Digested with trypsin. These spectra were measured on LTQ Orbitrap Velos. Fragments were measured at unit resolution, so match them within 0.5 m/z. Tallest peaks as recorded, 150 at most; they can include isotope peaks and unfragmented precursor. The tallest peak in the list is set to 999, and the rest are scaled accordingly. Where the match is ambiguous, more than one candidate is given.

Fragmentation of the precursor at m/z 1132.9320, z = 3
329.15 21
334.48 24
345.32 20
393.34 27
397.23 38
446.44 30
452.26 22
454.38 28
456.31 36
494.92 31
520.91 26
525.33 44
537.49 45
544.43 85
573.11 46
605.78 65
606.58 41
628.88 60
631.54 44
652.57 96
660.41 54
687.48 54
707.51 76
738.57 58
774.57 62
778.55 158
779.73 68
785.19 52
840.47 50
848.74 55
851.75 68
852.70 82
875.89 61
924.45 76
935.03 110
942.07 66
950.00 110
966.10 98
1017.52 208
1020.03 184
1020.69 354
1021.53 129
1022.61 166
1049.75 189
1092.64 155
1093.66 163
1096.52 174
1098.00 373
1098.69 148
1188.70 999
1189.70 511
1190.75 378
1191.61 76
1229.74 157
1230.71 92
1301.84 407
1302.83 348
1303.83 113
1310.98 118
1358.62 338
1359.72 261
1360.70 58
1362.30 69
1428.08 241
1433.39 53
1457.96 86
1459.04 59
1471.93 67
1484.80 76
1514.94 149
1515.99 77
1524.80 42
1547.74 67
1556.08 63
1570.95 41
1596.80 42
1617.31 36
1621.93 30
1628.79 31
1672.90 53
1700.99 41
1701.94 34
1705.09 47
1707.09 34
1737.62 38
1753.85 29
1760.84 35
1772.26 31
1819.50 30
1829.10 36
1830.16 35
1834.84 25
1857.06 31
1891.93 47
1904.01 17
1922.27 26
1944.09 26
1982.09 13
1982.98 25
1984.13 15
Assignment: AAVSDKTC[Propionamide]AVVLEPIQGEGGVLPAELAYLQGAR
Confidence: more likely than not, 65%
Peak annotations:
1188.70  y11
1189.70  y11 M+1
1301.84  y12
1020.69  y9
1302.83  y12 M+1
1358.62  b13
1359.72  b13 M+1
1017.52  b10
1020.03  y20²⁺
1096.52  b22-H2O²⁺ or b22-NH3²⁺
778.55  y7
1229.74  b12
1514.94  y15
1098.69  b11-H2O
1021.53  y9 M+1
1230.71  b12 M+1
1457.96  y14
544.43  y5
1515.99  y15 M+1
707.51  y6
779.73  y7 M+1
942.07  b18²⁺
1459.04  y14 M+1
785.19  b15²⁺
1700.99  y17
1829.10  y18
1830.16  y18 M+1
1701.94  y17 M+1
446.44  y8²⁺
1753.85  b17
329.15  b4